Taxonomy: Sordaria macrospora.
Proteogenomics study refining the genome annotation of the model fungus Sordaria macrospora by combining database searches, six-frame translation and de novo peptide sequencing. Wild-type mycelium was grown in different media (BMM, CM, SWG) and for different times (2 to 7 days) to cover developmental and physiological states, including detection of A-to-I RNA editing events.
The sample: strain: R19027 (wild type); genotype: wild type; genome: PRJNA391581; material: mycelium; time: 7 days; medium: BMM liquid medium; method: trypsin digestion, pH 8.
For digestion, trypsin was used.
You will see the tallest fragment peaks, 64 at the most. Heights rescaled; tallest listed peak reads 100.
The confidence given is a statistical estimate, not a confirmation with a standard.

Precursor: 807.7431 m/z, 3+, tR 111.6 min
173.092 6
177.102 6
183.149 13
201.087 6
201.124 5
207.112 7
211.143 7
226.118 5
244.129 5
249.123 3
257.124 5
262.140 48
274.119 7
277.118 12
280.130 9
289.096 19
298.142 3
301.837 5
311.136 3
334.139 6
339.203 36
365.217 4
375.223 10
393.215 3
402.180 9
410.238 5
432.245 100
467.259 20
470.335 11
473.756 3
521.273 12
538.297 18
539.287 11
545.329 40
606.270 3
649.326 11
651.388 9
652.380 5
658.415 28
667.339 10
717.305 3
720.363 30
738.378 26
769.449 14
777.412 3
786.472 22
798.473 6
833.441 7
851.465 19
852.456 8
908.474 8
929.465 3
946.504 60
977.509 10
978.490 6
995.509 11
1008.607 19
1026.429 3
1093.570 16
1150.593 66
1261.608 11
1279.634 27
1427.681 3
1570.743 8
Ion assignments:
173.092  a2+
183.149  int. PL-CO
201.087  b2+
211.143  int. PL
244.129  y2-H2O+
249.123  int. FE-CO
257.124  int. QQ
262.140  y2+
277.118  int. FE
280.130  b3-H2O+
289.096  int. C[Carbamidomethyl]Q
298.142  b3+
334.139  int. FEG
339.203  int. PLQ
375.223  y3+
393.215  b4-H2O+
402.180  int. C[Carbamidomethyl]QL
410.238  int. APLQ
432.245  y4+
467.259  int. PLQQ
473.756  y8++
521.273  b5-H2O+
538.297  int. PLQQA
539.287  b5+
545.329  y5+
649.326  b6-H2O+
658.415  y6+
667.339  b6+
720.363  b7-H2O+
738.378  b7+
769.449  y7-NH3+
786.472  y7+
833.441  b8-H2O+
851.465  b8+
908.474  b9+
929.465  y8-NH3+
946.504  y8+
977.509  b10-H2O+
978.490  b10-NH3+
995.509  b10+
1093.570  y9+
1150.593  y10+
1279.634  y11+
1570.743  y14+
Ranked matches:
1. EAPLQQALGSFEGFC[Carbamidomethyl]QLIGLDK (99%)
Mods: carbamidomethylation on C15
Chemical formula: C108H169N27O34S
Calculated monoisotopic mass: 2420.2046 Da
Matched intensity: 86%
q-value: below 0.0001
Species: Sordaria macrospora
Neutral mass: 2420.207 Da